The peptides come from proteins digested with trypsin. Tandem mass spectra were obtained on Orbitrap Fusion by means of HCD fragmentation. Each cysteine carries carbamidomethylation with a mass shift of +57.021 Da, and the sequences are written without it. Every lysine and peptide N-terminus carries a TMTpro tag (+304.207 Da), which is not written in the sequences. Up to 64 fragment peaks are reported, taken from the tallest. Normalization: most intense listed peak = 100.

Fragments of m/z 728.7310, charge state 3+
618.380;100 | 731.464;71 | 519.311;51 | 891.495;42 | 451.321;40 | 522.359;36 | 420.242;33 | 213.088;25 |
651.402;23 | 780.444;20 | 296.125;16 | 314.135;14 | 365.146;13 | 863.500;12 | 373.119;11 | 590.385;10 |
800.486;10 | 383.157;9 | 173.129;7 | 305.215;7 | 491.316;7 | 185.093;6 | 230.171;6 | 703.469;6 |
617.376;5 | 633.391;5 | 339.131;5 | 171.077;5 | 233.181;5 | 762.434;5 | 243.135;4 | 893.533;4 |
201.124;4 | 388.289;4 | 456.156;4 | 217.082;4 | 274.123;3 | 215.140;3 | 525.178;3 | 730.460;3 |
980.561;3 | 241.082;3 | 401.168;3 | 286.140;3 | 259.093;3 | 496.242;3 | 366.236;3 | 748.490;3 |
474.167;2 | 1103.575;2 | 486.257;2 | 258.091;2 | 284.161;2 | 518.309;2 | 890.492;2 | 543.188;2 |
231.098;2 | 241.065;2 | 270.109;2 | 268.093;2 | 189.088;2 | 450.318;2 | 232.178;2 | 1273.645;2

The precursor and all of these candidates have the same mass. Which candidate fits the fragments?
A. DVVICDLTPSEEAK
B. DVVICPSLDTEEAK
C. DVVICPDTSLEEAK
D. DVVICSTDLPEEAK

Answer: C, DVVICPDTSLEEAK.

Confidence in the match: very strong
Fragment ions: 171.077 -> internal-TS-H2O, 173.129 -> internal-SL-CO, 185.093 -> internal-PD-CO, 189.088 -> internal-TS, 201.124 -> internal-SL, 213.088 -> internal-PD, 215.140 -> internal-LE-CO, 217.082 -> internal-DT, 231.098 -> internal-EE-CO, 241.082 -> internal-EE-H2O, 243.135 -> internal-LE, 258.091 -> internal-CP, 259.093 -> internal-EE, 274.123 -> internal-IC, 296.125 -> internal-PDT-H2O, 305.215 -> intact tag, 314.135 -> internal-PDT, 373.119 -> internal-CPD, 401.168 -> internal-PDTS, 420.242 -> b1, 451.321 -> y1, 474.167 -> internal-CPDT, 491.316 -> a2, 519.311 -> b2, 522.359 -> y2, 590.385 -> a3, 618.380 -> b3, 633.391 -> y3-H2O, 651.402 -> y3, 703.469 -> a4, 731.464 -> b4, 762.434 -> y4-H2O, 780.444 -> y4, 863.500 -> a5, 891.495 -> b5, 893.533 -> y5, 980.561 -> y6, 1103.575 -> b7, 1273.645 -> b9-H2O